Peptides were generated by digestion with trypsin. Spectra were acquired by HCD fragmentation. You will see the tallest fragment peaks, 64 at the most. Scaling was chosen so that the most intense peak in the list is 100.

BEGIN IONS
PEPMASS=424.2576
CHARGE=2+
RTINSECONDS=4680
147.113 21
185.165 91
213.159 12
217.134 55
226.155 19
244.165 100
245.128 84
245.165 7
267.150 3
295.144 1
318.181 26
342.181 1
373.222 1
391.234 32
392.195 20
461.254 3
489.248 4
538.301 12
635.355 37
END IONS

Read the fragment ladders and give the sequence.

Neutral precursor mass: 846.501 Da, from m/z 424.2576 at charge 2+.

The y series goes from the C-terminus, and its starting value is water plus a proton (19.018):
y1 147.113: +128.095 = K
y2 244.165: +97.052 = P
y3 391.234: +147.069 = F
y4 538.301: +147.067 = F
y5 635.355: +97.054 = P
Last y ion to whole peptide (MH+): 212.15 = a gap consistent with L/I + V

What the steps support is <212.15>PFFPK; they leave the rest open.

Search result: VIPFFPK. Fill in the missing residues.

212.15 = VI (calculated 212.152)
Calculated mass 846.500 Da; observed 846.501 Da.

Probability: 0.99
Annotated peaks: 147.113 y1; 244.165 y2; 391.234 y3; 538.301 y4; 635.355 y5; 318.181 y5++; 213.159 b2; 226.155 y2-H2O; 373.222 y3-H2O; 185.165 a2; 217.134 int PF-CO; 245.128 int PF; 267.150 int FF-CO; 295.144 int FF; 392.195 int PFF; 489.248 int PFFP